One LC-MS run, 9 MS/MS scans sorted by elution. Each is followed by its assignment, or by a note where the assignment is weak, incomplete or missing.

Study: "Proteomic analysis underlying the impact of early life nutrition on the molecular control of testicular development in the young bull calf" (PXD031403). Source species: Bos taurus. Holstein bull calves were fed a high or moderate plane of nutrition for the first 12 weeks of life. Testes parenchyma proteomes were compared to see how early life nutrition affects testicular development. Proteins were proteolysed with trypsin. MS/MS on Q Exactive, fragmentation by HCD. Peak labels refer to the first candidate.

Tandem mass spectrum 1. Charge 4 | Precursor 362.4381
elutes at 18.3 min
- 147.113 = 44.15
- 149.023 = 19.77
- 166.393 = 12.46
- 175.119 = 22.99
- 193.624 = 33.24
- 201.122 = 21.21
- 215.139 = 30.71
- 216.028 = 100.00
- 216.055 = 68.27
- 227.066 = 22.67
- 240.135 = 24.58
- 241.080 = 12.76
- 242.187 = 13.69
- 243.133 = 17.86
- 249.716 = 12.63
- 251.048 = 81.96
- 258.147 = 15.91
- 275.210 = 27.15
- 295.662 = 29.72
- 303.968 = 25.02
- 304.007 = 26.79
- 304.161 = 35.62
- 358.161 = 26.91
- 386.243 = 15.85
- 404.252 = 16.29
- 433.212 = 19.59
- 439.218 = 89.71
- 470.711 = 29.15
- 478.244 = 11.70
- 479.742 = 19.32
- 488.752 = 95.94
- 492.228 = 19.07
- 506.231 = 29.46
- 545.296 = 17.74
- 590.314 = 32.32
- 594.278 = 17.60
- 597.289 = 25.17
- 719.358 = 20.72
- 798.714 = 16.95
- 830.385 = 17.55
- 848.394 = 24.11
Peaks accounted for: 147.113 y1; 193.624 y3-H2O++; 215.139 a2; 243.133 b2; 258.147 y4-H2O++; 275.210 y2; 295.662 y5++; 358.161 b3; 386.243 y3-H2O; 404.252 y3; 479.742 y8-H2O++; 488.752 y8++; 545.296 y9++; 590.314 y5; 719.358 y6; 830.385 y7-H2O; 848.394 y7
Sequences that fit:
- IEDIKEEGEEKK: very high
Formula: C61H103N15O25
Monoisotopic mass: 1445.7250 Da
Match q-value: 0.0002
Protein: High mobility group nucleosome binding domain 5 (HMGN5, A0A3Q1LWS9)
Precursor neutral mass: 1445.723 Da

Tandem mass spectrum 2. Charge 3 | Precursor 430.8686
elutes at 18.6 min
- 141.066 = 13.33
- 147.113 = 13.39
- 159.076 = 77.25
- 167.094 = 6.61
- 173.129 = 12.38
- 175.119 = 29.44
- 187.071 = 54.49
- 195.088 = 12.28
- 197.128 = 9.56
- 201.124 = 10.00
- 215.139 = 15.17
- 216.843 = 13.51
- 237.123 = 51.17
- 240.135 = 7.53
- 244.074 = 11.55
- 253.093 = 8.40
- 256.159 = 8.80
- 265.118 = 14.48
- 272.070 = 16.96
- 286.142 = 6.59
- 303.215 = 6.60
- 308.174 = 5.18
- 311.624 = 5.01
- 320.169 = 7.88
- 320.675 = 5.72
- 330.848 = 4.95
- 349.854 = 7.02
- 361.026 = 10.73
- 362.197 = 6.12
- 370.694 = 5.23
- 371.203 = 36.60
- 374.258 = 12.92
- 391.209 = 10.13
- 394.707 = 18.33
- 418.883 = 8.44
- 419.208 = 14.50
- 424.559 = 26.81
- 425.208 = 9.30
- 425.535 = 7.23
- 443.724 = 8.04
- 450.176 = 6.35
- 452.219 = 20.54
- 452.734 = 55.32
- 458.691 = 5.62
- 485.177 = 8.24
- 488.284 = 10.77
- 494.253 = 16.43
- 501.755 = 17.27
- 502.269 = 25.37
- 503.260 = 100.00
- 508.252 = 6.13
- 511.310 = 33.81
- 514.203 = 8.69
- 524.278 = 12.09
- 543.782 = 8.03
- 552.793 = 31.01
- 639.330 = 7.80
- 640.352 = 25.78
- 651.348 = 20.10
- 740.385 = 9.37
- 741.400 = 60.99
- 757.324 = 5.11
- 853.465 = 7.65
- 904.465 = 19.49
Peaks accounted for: 147.113 y1; 272.070 b2-NH3; 311.624 b5-H2O++; 394.707 y6++; 450.176 b7-H2O++; 452.219 y7++; 485.177 b4-H2O; 488.284 y4; 501.755 y8++; 514.203 b8-H2O++; 651.348 y5
Sequences that fit:
- QC[+57.0215]VDHYNQVK: high
Formula: C54H83N17O18S
Monoisotopic mass: 1289.5823 Da
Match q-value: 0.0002
Protein: NADH dehydrogenase [ubiquinone] 1 alpha subcomplex subunit 10, mitochondrial (NDUFA10, P34942)
Precursor neutral mass: 1289.584 Da

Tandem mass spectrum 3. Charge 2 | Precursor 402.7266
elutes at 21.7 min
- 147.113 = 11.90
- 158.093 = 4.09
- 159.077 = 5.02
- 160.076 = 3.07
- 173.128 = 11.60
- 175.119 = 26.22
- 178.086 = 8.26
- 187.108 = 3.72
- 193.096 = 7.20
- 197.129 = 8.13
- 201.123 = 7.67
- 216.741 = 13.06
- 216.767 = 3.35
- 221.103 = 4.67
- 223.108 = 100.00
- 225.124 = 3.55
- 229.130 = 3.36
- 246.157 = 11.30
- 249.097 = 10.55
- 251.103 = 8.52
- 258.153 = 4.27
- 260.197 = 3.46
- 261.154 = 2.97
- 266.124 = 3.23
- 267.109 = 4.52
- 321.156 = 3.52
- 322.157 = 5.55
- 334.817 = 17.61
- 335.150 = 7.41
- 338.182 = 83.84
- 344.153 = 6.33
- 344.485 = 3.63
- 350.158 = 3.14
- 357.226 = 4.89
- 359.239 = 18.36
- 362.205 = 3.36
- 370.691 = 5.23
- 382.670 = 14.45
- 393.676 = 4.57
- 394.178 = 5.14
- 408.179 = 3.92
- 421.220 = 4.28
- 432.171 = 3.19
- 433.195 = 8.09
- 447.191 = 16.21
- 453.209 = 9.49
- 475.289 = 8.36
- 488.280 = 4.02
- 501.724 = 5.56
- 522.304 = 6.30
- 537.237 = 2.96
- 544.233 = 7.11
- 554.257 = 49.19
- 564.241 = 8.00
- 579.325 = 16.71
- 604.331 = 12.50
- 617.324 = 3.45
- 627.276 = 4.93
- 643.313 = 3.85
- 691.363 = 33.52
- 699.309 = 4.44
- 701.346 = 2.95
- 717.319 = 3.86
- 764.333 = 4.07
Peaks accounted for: 147.113 y1; 173.128 a2; 201.123 b2; 260.197 y2; 475.289 y5; 604.331 y6; 691.363 y7
Sequences that fit:
- LSESGAIK: high
Formula: C34H61N9O13
Monoisotopic mass: 803.4389 Da
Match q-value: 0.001
Protein: Phosducin-like protein 3 (PDCL3, Q0VCW8)
Precursor neutral mass: 803.439 Da
Another precursor seems to contribute: HEERPDEHGYIAR [z=4] - 175.119 y1; 246.157 y2; 267.109 b2; 359.239 y3; 522.304 y4; 579.325 y5; 764.333 b6

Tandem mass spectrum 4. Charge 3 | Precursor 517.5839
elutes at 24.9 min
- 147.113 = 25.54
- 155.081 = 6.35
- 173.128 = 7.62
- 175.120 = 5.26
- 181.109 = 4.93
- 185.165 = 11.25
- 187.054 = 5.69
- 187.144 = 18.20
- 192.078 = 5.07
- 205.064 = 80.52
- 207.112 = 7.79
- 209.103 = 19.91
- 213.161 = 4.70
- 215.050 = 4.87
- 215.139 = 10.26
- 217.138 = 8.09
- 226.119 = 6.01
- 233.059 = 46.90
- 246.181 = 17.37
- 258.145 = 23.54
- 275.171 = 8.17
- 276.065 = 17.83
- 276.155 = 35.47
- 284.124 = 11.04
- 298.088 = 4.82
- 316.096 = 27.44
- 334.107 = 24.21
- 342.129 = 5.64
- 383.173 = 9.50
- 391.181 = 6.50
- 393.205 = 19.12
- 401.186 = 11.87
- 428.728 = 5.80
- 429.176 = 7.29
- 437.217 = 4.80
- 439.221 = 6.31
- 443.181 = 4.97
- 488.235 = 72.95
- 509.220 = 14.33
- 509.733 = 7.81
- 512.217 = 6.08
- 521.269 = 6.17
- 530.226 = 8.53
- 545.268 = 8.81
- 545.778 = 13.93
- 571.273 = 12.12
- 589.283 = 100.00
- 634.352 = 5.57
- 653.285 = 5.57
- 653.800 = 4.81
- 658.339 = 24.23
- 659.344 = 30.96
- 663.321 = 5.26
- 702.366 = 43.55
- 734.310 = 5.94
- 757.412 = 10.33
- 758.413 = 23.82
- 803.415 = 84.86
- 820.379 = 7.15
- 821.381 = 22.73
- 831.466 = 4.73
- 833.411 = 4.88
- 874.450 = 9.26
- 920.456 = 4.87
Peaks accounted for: 147.113 y1; 181.109 y3++; 209.103 b2; 246.181 y2; 653.285 b11++
Sequences that fit:
- AHQDMHTQLQDVK: moderate
- EETSTSITTPEVEK: very low
Precursor neutral mass: 1549.730 Da

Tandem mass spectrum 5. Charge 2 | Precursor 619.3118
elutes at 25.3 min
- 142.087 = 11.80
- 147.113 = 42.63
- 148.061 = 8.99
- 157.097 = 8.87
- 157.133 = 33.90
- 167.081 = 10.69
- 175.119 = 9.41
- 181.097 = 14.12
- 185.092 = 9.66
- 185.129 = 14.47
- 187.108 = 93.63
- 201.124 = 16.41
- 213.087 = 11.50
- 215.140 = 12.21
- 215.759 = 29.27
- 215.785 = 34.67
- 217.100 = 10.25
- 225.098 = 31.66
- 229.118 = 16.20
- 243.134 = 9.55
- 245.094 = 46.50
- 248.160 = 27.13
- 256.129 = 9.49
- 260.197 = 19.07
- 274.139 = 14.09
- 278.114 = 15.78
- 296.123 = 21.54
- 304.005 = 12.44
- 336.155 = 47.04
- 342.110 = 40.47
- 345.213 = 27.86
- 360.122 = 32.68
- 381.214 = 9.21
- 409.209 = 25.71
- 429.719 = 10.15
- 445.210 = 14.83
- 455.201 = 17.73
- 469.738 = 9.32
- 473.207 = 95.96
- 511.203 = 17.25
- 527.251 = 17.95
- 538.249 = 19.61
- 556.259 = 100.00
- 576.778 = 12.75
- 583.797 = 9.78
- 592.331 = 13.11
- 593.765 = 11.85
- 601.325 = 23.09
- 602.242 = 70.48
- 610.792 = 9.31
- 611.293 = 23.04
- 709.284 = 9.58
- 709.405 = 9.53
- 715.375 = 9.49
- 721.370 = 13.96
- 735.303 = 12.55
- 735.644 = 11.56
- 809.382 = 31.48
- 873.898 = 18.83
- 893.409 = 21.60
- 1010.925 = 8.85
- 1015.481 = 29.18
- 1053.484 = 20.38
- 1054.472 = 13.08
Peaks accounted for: 147.113 y1; 157.133 a2; 185.129 b2; 248.160 y2; 345.213 y3; 469.738 y8++; 527.251 y9++; 583.797 y10++; 610.792 parent-NH3++; 709.405 y6; 893.409 b8; 1053.484 y9
Sequences that fit:
- ALDNDHNLPTK: very high
Formula: C52H84N16O19
Monoisotopic mass: 1236.6099 Da
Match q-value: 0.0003
Protein: E3 ubiquitin-protein ligase RNF213 (LOC509283, A0A3Q1LV49)
Precursor neutral mass: 1236.609 Da

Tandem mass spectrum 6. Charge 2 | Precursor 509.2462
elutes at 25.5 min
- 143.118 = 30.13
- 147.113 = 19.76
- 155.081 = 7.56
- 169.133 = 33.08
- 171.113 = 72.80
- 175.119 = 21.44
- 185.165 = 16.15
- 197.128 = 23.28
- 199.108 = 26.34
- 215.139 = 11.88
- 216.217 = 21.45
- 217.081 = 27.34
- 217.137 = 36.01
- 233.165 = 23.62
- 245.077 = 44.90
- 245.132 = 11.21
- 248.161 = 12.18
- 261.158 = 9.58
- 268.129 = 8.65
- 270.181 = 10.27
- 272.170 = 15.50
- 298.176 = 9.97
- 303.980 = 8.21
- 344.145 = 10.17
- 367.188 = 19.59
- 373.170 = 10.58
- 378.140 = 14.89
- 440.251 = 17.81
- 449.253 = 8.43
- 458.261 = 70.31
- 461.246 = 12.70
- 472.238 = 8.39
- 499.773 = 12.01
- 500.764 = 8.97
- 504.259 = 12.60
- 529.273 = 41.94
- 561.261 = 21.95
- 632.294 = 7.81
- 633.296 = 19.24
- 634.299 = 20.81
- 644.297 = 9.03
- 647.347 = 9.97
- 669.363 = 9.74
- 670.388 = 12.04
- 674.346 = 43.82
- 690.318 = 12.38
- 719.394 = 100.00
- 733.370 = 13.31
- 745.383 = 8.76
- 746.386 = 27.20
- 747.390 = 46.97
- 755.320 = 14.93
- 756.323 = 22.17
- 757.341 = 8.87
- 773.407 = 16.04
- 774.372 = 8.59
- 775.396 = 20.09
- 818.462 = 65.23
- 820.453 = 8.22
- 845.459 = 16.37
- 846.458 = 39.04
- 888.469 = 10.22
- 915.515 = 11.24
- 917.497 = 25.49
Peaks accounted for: 175.119 y1; 217.081 a2; 245.077 b2; 344.145 b3; 561.261 y4; 674.346 y5; 773.407 y6
Sequences that fit:
- DEVLQEER: high
Formula: C41H68N12O18
Monoisotopic mass: 1016.4775 Da
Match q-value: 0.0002
Protein: Golgin B1 (GOLGB1, A0AAA9SMB5)
Precursor neutral mass: 1016.478 Da

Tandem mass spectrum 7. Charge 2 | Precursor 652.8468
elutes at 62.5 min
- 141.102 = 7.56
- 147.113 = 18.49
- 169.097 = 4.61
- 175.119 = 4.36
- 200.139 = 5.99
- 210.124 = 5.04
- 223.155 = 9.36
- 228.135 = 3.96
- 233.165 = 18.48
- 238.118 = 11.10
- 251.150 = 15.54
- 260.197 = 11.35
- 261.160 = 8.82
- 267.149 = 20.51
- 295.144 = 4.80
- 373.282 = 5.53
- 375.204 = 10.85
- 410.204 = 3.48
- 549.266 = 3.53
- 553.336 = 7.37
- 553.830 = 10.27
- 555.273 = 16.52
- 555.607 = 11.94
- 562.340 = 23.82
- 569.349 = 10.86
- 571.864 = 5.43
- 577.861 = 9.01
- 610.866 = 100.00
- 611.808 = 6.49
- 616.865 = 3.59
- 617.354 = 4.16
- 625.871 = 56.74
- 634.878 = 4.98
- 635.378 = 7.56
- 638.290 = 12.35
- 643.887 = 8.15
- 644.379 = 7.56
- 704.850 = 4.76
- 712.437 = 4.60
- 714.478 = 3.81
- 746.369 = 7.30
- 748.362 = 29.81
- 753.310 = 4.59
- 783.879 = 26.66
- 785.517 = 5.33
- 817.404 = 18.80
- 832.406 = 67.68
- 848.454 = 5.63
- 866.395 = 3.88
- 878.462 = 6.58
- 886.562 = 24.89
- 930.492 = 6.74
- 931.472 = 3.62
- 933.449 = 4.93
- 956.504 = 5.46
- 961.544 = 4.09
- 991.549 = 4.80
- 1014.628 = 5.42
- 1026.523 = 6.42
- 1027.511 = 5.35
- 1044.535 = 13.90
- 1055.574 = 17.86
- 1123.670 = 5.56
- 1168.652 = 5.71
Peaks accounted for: 147.113 y1; 233.165 a2; 261.160 b2; 375.204 b3; 746.369 y6; 817.404 y7; 930.492 y8; 1026.523 y9-H2O; 1027.511 y9-NH3; 1044.535 y9
Sequences that fit:
- FLNLAENDIQK: high
Formula: C58H93N15O19
Monoisotopic mass: 1303.6772 Da
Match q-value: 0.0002
Protein: Lymphocyte cytosolic protein 2 (LCP2, A0AAA9TYH7)
Precursor neutral mass: 1303.679 Da
Another precursor seems to contribute: HLVDEPQNLIK [z=2] - 251.150 b2; 260.197 y2; 373.282 y3; 712.437 y6; 933.449 b8; 956.504 y8; 1055.574 y9; 1168.652 y10

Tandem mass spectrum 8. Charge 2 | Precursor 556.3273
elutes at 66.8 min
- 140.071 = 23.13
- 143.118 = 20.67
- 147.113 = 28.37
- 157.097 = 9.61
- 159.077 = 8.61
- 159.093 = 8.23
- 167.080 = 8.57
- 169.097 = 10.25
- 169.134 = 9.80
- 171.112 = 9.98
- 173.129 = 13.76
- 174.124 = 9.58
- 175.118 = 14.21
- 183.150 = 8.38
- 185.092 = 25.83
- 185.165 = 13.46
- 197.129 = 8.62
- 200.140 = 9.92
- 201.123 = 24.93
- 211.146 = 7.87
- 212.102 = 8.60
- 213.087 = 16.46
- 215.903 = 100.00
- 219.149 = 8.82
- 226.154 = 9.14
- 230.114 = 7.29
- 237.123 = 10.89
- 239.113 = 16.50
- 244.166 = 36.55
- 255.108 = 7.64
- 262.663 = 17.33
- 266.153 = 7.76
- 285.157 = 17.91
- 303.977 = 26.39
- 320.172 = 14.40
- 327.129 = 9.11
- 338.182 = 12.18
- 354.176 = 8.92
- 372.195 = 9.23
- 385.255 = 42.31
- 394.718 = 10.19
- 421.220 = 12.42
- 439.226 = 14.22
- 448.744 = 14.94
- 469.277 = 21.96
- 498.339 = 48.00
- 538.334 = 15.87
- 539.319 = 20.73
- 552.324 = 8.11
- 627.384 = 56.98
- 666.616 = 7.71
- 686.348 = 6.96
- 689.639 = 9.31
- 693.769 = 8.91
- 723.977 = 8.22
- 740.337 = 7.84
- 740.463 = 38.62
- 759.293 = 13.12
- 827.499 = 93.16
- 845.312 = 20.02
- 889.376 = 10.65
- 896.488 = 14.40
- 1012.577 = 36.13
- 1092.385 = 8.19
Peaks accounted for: 157.097 b2; 175.118 y1; 285.157 b3; 354.176 b4-H2O; 385.255 y3; 469.277 y8-H2O++; 498.339 y4; 627.384 y5; 740.463 y6; 827.499 y7; 1012.577 y9
Sequences that fit:
- VGQSLELPLR: very high
Formula: C49H86N14O15
Monoisotopic mass: 1110.6397 Da
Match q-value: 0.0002
Protein: Nucleoporin 210 (NUP210, F1MPW7)
Precursor neutral mass: 1110.640 Da

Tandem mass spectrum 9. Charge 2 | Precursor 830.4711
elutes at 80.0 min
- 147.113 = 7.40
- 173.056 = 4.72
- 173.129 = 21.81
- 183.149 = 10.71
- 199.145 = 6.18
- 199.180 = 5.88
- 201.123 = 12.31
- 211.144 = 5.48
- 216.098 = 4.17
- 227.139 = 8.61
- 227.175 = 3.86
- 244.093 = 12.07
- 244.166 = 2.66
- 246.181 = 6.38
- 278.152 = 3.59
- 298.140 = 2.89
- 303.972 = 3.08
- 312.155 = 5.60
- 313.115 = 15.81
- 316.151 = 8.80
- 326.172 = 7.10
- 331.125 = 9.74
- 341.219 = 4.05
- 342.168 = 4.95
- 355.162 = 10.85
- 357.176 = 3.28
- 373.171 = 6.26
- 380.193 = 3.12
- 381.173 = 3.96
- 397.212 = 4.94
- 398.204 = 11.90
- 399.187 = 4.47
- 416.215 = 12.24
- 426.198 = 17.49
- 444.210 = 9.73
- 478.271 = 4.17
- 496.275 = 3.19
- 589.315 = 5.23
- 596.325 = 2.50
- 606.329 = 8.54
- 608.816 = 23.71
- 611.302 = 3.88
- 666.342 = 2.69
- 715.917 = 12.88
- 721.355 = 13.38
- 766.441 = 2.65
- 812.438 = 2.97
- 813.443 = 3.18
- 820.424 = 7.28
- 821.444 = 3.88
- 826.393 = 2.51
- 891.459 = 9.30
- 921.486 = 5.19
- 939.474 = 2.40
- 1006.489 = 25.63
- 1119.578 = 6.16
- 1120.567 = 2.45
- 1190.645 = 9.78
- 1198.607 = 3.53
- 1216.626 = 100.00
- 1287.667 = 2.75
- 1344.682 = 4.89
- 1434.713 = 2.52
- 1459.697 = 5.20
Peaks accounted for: 147.113 y1; 246.181 y2; 715.917 y13++; 766.441 y14++
Sequences that fit:
- GATPYGGVKLEDLIVK: high
Formula: C76H126N18O23
Monoisotopic mass: 1658.9243 Da
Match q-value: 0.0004
Protein: Acetyl-CoA acetyltransferase, mitochondrial (ACAT1, Q29RZ0)
Precursor neutral mass: 1658.928 Da
Another precursor seems to contribute: SLDGAPIDAVDQSLMK [z=2] - 201.123 b2; 278.152 y2; 316.151 b3; 373.171 b4; 444.210 b5; 478.271 y4; 606.329 y5; 721.355 y6; 820.424 y7; 891.459 y8; 939.474 b10; 1006.489 y9; 1119.578 y10; 1216.626 y11; 1287.667 y12; 1344.682 y13